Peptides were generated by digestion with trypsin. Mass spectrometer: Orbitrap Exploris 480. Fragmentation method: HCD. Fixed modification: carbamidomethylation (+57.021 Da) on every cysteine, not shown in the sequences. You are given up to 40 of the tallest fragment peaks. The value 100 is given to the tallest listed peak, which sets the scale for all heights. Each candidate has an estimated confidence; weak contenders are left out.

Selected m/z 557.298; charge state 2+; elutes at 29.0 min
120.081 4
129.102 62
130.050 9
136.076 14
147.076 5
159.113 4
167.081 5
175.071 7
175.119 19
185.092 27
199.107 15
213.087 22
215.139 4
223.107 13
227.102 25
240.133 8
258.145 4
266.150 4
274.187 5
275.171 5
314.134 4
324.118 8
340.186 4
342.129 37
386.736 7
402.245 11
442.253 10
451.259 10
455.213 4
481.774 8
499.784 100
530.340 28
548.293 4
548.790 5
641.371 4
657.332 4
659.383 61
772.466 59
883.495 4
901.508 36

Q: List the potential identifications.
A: DPEIEKQVR (confidence 99%)

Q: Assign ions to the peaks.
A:
175.119,y1
185.092,a2
199.107,internal PE-28
213.087,b2
227.102,internal PE
240.133,internal EK-18
258.145,internal EK
274.187,y2
314.134,a3
324.118,b3-18
340.186,internal PEI
342.129,b3
386.736,y6^2
402.245,y3
442.253,y7-18^2
451.259,y7^2
455.213,b4
499.784,y8^2
530.340,y4
548.293,p-18^2
548.790,p-17^2
641.371,y5-18
659.383,y5
772.466,y6
883.495,y7-18
901.508,y7